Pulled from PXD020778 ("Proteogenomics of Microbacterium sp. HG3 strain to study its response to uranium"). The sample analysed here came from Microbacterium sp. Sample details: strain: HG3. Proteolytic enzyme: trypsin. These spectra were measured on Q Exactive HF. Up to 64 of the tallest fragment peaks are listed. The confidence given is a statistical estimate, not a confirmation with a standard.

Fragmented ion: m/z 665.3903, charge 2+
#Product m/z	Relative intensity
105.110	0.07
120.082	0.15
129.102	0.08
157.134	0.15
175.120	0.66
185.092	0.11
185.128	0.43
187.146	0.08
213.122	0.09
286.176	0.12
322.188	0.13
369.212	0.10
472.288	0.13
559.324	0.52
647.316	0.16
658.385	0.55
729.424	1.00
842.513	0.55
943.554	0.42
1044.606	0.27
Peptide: LATTTLAVSPSLR, probability 0.99
Mass error: -0.2 ppm
Bond coverage: 9 of 12
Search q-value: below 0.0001
Identified fragments: a2 at 157.134, y1 at 175.120, int SP at 185.092, b2 at 185.128, b3 at 286.176, b4-H2O at 369.212, y4 at 472.288, y5 at 559.324, y6 at 658.385, y7 at 729.424, y8 at 842.513, y9 at 943.554, y10 at 1044.606